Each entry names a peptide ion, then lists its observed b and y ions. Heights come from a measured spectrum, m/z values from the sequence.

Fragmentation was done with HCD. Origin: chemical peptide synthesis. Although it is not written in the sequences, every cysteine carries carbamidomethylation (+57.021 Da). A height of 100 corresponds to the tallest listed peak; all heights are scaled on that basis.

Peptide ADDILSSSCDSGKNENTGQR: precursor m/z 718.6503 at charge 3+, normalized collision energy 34
175.119 (34%) y1
187.071 (8%) b2
302.098 (38%) b3
303.178 (8%) y2
360.199 (13%) y3
415.182 (38%) b4
461.247 (18%) y4
545.765 (11%) y10²⁺
575.290 (26%) y5
683.294 (9%) y12²⁺
704.332 (15%) y6
726.810 (39%) y13²⁺
770.326 (46%) y14²⁺
813.842 (100%) y15²⁺
818.375 (59%) y7
870.384 (27%) y16²⁺
946.470 (16%) y8
1003.492 (27%) y9
1090.524 (33%) y10
1205.551 (15%) y11
1365.581 (16%) y12

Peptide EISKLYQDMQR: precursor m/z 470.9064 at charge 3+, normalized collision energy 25
175.119 (7%) y1
217.613 (3%) y3²⁺
275.126 (1%) y4²⁺
303.178 (17%) y2
339.155 (5%) y5²⁺
420.687 (6%) y6²⁺
434.218 (33%) y3
541.277 (12%) y8²⁺
549.245 (92%) y4
584.793 (100%) y9²⁺
641.335 (3%) y10²⁺
677.304 (37%) y5
840.367 (14%) y6
953.451 (14%) y7

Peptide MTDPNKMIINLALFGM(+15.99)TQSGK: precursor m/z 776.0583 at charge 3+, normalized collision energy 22
147.113 (2%) y1
204.134 (6%) y2
233.095 (4%) b2
291.166 (13%) y3
348.122 (6%) b3
419.225 (5%) y4
436.203 (13%) y8²⁺
466.222 (2%) b8²⁺
492.745 (17%) y9²⁺
520.273 (7%) y5
522.764 (4%) b9²⁺
528.263 (8%) y10²⁺
559.218 (1%) b5
579.786 (41%) b10²⁺
584.805 (3%) y11²⁺
636.328 (56%) b11²⁺
641.827 (2%) y12²⁺
667.308 (11%) y6
671.846 (100%) b12²⁺
687.313 (5%) b6
724.329 (81%) y7
728.389 (32%) b13²⁺
801.923 (10%) b14²⁺
818.354 (4%) b7
830.433 (4%) b15²⁺
871.398 (89%) y8
903.951 (2%) b16²⁺
931.438 (14%) b8
954.475 (3%) b17²⁺
984.482 (56%) y9
990.026 (5%) y18²⁺
1018.504 (4%) b18²⁺
1044.522 (15%) b9
1047.540 (5%) y19²⁺
1055.519 (35%) y10
1062.020 (4%) b19²⁺
1090.531 (2%) b20²⁺
1158.565 (15%) b10
1168.603 (3%) y11
1271.649 (6%) b11
1282.646 (4%) y12
1342.686 (16%) b12
1455.770 (6%) b13

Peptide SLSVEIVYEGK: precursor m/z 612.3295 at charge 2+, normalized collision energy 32
147.113 (21%) y1
201.123 (70%) b2
204.134 (29%) y2
288.155 (21%) b3
333.177 (21%) y3
496.240 (50%) y4
595.309 (42%) y5
708.393 (38%) y6
837.435 (72%) y7
936.504 (28%) y8
1023.536 (100%) y9